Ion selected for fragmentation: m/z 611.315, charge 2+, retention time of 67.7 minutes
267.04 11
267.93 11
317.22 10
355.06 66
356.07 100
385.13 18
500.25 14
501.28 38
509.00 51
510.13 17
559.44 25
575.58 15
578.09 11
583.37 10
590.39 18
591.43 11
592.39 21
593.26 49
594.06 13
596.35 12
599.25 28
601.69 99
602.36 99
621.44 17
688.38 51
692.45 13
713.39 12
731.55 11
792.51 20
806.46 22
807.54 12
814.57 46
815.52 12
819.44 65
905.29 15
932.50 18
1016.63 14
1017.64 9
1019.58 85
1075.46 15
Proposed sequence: AMSLMEELGLK, 99%
Molecular formula: C52H92N12O17S2; Calculated monoisotopic mass: 1220.6145 Da; Bond coverage: 7 of 10; Stretches of unproven order: A1-M2, E7-L8, G9-L10
Fragment ions: {"y3": 317.22, "b4-H2O": 385.13, "y5": 559.44, "p-H2O^2+": 602.36, "y6": 688.38, "y7": 819.44, "b8": 905.29, "y8": 932.50, "y9": 1019.58, "b10": 1075.46}

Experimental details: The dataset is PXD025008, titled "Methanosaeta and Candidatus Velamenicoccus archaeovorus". Experimental condition: run type: fraction series; organism: Methanosaeta and Candidatus Velamenicoccus archaeovorus (enrichment culture); material: cells; medium: methanogenic medium with limonene as carbon source; extract: 10 000 S pellet (10kS cells); fraction: gel slice 02. The protease here was trypsin. Setup: LTQ Orbitrap Velos, CID. The fragment scans are low resolution (about ±0.5 m/z).